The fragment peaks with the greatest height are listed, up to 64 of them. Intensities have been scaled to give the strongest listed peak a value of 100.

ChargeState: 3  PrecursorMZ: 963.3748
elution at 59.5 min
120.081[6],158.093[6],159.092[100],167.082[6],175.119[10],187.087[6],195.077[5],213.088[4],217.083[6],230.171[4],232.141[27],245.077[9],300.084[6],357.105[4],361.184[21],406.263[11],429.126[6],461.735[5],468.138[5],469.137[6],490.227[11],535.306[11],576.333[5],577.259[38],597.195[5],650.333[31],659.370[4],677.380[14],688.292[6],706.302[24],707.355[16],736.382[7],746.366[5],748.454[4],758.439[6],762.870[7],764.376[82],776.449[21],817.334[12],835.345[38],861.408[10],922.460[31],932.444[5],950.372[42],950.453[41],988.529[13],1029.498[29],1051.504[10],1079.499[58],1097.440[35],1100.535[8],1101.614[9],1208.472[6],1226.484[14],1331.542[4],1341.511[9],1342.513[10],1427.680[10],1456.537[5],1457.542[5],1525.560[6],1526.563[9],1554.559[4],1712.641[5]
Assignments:
mz,ion
120.081,imm. F
158.093,y1-NH3
159.092,imm. W
175.119,y1
217.083,int. ES
232.141,y2
245.077,int. ED
361.184,y3
406.263,b1
490.227,y4
535.306,b2
577.259,y5
650.333,b3
688.292,y6-H2O
706.302,y6
707.355,b4
736.382,a5
746.366,b5-H2O
764.376,b5
817.334,y7-H2O
835.345,y7
922.460,a6
932.444,b6-H2O
950.372,y8
950.453,b6
1051.504,a7
1079.499,b7
1097.440,y9
1208.472,y10-H2O
1226.484,y10
1341.511,y11
1342.513,y11 isotope
1456.537,y12
1457.542,y12 isotope
1525.560,y13-H3PO4
1526.563,y13-H3PO4 isotope
Possible identities: {"(tmtpro)-TEDGGWEWS(ph)DDEFDEESEEGR": "99%"}
Mods: a TMTpro tag on the N-terminus and phosphorylation on S9 | Elemental formula: C112[13C]7H164N27[15N]2O53P | Mass error: +2.9 ppm | Matched intensity: 78% | Bonds covered: 19 of 20 | Precursor neutral mass: 2887.103 Da | Order not shown by the fragments: W8-S9

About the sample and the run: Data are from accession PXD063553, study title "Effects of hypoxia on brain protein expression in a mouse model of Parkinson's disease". Derived from Mus musculus. Sample details: strain: C57BL/6J; material: substantia nigra; extract: phosphopeptide enrichment (Fe-NTA); method: TMTpro multiplex, Orbitrap LC-MS/MS; mixed conditions: alpha-synuclein monomer or preformed fibril injection, normoxia (21% oxygen) or hypoxia (11% oxygen). enzyme=trypsin. Peptides were fragmented with HCD.